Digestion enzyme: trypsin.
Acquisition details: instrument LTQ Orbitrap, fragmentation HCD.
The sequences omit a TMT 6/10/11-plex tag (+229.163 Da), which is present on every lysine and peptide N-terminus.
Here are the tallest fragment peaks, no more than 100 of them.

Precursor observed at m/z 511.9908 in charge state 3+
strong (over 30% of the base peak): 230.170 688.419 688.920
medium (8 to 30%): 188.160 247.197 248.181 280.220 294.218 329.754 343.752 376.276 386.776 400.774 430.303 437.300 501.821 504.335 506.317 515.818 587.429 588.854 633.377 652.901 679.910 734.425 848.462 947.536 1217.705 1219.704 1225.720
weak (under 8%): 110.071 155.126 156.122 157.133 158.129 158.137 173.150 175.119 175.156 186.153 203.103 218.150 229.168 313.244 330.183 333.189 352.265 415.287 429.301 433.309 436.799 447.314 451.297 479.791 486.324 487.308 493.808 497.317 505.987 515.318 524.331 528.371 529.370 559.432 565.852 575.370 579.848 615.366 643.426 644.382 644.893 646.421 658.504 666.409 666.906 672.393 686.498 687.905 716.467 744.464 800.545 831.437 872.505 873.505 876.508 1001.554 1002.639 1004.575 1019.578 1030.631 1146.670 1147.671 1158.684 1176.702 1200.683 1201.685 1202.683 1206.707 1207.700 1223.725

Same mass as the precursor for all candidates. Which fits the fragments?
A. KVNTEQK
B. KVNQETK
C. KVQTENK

It is A, KVNTEQK. Compare the matched b and y ions: 17 for A, 12 for B and 9 for C.

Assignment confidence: 0.99
Labelled peaks: 376.276: y1, 504.335: y2, 633.377: y3, 734.425: y4, 848.462: y5, 947.536: y6, 587.429: b1, 294.218: b1++, 686.498: b2, 343.752: b2++, 800.545: b3, 400.774: b3++, 451.297: b4++, 1030.631: b5, 515.818: b5++, 1158.684: b6, 579.848: b6++, 486.324: y2-H2O, 487.308: y2-NH3, 615.366: y3-H2O, 831.437: y5-NH3, 559.432: a1, 658.504: a2, 1002.639: a5, 505.987: parent-H2O+++, 506.317: parent-NH3+++, 230.170: intact tag